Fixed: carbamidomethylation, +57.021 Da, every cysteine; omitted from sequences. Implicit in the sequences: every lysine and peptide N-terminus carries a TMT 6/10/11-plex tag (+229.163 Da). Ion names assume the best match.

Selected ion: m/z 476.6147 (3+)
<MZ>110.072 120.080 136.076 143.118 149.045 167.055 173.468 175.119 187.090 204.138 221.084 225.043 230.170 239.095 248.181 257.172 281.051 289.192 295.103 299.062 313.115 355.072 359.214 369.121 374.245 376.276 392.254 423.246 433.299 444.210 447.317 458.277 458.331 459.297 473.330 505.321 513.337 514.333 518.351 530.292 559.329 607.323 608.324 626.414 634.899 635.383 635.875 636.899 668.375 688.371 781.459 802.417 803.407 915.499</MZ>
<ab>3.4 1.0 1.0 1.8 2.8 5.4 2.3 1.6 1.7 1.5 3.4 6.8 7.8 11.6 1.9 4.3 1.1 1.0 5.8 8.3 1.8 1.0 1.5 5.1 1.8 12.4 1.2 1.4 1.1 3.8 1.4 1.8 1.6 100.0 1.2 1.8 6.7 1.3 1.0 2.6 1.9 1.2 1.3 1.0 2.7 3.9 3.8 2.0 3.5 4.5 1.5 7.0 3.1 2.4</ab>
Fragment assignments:
- 110.072: Imm-H
- 230.170: intact tag
- 257.172: y2^2
- 359.214: b1
- 376.276: y1
- 458.277: b2
- 513.337: y2
- 559.329: b3
- 626.414: y3
- 688.371: b4
- 802.417: b5
- 915.499: b6
Peptide: EVTENLHK - confident, 99%
Elemental formula: C57[13C]8H108N14[15N]2O19
Theoretical neutral mass: 1426.8186 Da
Error: +2.6 ppm
Backbone bonds with an ion: 7 of 7
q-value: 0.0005

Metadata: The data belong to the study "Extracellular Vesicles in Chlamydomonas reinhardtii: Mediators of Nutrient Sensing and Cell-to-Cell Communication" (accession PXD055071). Source species: Chlamydomonas reinhardtii. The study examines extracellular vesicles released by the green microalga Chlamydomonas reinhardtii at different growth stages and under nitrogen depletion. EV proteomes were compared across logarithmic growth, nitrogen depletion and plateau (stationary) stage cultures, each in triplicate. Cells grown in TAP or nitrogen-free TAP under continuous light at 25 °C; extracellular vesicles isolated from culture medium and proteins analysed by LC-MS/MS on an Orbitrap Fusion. Conditions of this sample: material: extracellular vesicles from culture medium. Digestion was done with trypsin. Mass spectrometer Orbitrap Fusion, fragmentation HCD.